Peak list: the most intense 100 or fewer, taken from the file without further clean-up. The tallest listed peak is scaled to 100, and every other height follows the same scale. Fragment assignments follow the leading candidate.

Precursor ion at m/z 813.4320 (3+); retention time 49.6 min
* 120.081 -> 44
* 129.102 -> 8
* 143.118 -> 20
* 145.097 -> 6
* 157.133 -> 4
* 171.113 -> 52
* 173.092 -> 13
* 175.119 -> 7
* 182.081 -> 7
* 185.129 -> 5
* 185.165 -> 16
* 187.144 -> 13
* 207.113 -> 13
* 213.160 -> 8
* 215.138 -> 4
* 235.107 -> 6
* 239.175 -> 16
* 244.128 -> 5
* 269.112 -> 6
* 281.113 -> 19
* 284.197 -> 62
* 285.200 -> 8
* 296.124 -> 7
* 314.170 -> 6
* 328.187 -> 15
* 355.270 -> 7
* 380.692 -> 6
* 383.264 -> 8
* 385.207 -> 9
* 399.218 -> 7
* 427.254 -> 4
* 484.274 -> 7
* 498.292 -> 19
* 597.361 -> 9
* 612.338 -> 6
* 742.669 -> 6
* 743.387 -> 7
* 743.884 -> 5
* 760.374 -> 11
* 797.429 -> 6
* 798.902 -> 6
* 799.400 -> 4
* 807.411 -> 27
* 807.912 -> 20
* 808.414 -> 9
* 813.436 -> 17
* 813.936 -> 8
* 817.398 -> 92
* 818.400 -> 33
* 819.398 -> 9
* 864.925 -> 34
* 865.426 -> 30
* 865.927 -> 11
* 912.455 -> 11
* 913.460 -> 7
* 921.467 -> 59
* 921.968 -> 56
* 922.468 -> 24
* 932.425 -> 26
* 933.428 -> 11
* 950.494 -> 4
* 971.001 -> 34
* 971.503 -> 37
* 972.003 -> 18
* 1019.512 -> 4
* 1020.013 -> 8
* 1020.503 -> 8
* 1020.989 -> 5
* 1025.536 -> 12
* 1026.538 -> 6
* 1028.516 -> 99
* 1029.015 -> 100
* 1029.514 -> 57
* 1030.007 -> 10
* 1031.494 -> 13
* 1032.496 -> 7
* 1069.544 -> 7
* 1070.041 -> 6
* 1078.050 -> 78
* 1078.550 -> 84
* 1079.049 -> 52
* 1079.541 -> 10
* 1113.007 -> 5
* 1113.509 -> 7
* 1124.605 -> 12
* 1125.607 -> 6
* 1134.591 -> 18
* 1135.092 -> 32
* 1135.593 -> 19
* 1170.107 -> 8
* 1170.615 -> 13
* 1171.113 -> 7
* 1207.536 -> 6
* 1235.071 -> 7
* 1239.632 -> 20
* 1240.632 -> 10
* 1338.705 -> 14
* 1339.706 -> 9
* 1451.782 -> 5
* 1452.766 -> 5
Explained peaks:
175.119 → y1 +R
760.374 → y6
380.692 → y6++
817.398 → y7 +G
932.425 → y8 +D
1031.494 → y9 +V
743.387 → y13++
807.411 → y14++ +Q
864.925 → y15++ +D
921.467 → y16++ +I
971.001 → y17++ +V
1028.516 → y18++ +D
1078.050 → y19++ +V
1134.591 → y20++ +I
1170.107 → y21++ +A
171.113 → b2 +VA
284.197 → b3 +I
383.264 → b4 +V
498.292 → b5 +D
597.361 → b6 +V
612.338 → b11++
798.902 → y14-NH3++
912.455 → y16-H2O++
1019.512 → y18-H2O++
1069.544 → y19-NH3++
143.118 → a2
355.270 → a4
813.436 → precursor+++
157.133 → int. AI-CO
185.129 → int. AI
185.165 → int. IV-CO
213.160 → int. IV
314.170 → int. VDV
328.187 → int. IVD
385.207 → int. LVDG
427.254 → int. IVDV
285.200 → b3 iso1
743.884 → y13++ iso1
799.400 → y14-NH3++ iso1
807.912 → y14++ iso1
808.414 → y14++ iso2
818.400 → y7 iso1
819.398 → y7 iso2
865.426 → y15++ iso1
865.927 → y15++ iso2
921.968 → y16++ iso1
922.468 → y16++ iso2
933.428 → y8 iso1
971.503 → y17++ iso1
972.003 → y17++ iso2
1020.013 → y18-H2O++ iso1
1029.015 → y18++ iso1
1029.514 → y18++ iso2
1030.007 → y18++ iso3
1032.496 → y9 iso1
1070.041 → y19-NH3++ iso1
1078.550 → y19++ iso1
1079.049 → y19++ iso2
1135.092 → y20++ iso1
1135.593 → y20++ iso2
1170.615 → y21++ iso1
1171.113 → y21++ iso2
Top candidate: VAIVDVIDQNRALVDGPC(+57.02)TQVR (confidence 99%)
PTMs: carbamidomethylation on C18
Monoisotopic mass: 2437.2747 Da
Precursor mass error: -0.2 ppm
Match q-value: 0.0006
Source protein: Large ribosomal subunit protein eL14 (RPL14, P50914)
Observed mass: 2437.274 Da
Peptide ends: one end was not made by the enzyme

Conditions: Organism(s): Homo sapiens. Sample details: strain: HEK 293T; extract: chymotrypsin digest. Cleaved with chymotrypsin. For these measurements the instrument was Q Exactive and fragmentation was done by HCD.